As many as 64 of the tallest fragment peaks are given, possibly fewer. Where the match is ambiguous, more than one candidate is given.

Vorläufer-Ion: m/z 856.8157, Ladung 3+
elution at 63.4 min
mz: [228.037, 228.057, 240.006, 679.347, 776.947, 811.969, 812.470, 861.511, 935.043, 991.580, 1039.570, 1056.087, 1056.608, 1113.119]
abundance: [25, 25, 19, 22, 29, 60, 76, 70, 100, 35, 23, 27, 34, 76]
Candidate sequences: {"NTKNELFVAGASPFPVLRPILER": "fairly high, 90%"}
Calculated mass: 2567.4224 Da
Taxon: Caulobacter vibrioides
Neutral mass: 2567.425 Da
Stretches of unproven order: N1-K3, A9-R23
Peak assignments: 811.969 [y(15)(2+)], 812.470 [y(15)(2+) M+1], 861.511 [y(16)(2+)], 935.043 [y(17)(2+)], 991.580 [y(18)(2+)], 1056.087 [y(19)(2+)], 1113.119 [y(20)(2+)]

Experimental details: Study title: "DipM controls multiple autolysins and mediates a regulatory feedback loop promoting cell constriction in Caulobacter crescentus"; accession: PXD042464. The sample was prepared from Caulobacter vibrioides. Proteolytic enzyme: trypsin. Instrument: Q Exactive Plus; fragmentation: HCD.